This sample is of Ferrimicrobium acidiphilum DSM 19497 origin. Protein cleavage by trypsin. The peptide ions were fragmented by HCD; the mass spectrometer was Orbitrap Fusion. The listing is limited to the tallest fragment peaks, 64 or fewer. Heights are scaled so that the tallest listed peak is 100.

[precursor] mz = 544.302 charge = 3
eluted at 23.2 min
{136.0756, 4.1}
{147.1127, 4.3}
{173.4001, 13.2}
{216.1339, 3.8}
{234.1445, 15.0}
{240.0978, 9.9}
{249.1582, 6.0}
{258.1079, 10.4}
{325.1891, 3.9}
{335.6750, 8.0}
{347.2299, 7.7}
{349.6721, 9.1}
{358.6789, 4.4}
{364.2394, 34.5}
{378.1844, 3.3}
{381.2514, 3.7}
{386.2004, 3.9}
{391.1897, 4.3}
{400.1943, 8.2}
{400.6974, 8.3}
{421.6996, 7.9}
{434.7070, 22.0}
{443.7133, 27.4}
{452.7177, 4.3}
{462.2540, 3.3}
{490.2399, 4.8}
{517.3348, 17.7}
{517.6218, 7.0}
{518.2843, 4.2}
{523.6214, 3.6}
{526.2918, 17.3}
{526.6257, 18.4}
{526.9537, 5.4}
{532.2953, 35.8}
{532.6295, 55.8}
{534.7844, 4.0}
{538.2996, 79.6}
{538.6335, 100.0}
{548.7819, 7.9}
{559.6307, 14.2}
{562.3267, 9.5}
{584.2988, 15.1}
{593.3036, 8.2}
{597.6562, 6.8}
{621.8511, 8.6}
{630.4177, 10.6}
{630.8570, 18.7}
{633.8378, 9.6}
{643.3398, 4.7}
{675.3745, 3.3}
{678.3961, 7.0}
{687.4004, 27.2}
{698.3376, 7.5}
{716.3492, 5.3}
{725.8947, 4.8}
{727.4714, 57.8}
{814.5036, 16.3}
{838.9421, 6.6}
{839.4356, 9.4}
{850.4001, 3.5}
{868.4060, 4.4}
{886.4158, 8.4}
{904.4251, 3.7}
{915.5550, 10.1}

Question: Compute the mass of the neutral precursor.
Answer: From (m/z − 1.00728) × 3 we get 1629.884 Da.

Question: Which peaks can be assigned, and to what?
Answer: y1 = 147.1127, y2 = 234.1445, y3 = 347.2299, y5 = 517.3348, y6 = 630.4177, y7 = 727.4714, y7(2+) = 364.2394, y8 = 814.5036, y9 = 915.5550, y11(2+) = 562.3267, y12(2+) = 630.8570, y13(2+) = 687.4004, b2 = 258.1079, b6 = 716.3492, b6(2+) = 358.6789, b8 = 904.4251, b8(2+) = 452.7177, b11(2+) = 593.3036, y2-18 = 216.1339, y12-18(2+) = 621.8511, y13-18(2+) = 678.3961, b2-18 = 240.0978, b4-18 = 490.2399, b6-18 = 698.3376, b6-18(2+) = 349.6721, b7-18(2+) = 400.1943, b8-18 = 886.4158, b8-18(2+) = 443.7133, b10-18(2+) = 548.7819, b11-18(2+) = 584.2988, b12-18(2+) = 633.8378, prec-18(3+) = 538.2996, PLAV internal = 381.2514, b7-18(2+) M+1 = 400.6974, prec-18(3+) M+1 = 538.6335

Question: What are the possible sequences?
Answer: EQIHAHTSPLAVISK (very high)